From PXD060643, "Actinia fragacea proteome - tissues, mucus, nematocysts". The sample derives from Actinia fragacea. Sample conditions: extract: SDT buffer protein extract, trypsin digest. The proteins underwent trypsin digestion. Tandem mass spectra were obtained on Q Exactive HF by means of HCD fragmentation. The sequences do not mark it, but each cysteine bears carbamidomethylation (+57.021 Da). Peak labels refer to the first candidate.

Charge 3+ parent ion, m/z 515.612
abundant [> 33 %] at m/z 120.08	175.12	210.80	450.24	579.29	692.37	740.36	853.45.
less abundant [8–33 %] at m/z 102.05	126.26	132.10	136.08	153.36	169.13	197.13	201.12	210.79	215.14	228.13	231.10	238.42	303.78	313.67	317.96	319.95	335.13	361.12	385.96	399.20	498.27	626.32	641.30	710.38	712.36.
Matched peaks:
y6 692.37
y5 579.29
y4 450.24
immonium F 120.08
b7 740.36
b8 853.45
y1 175.12
b6 626.32
immonium E 102.05
int. PPGFQN 641.30
b5 498.27
int. PPGF 399.20
b2 197.13
int. NI 228.13
a2 169.13
Top hit: VPPGFQNILEGFAR
How sure: secure, 98%
Next best: none close
Modified residues: none
Molecular formula: C72H109N19O19
Theoretical neutral mass: 1543.8147 Da
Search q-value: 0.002
Protein: Claspin-like (LOC116292010, A0A6P8HR02)
Observed mass: 1543.814 Da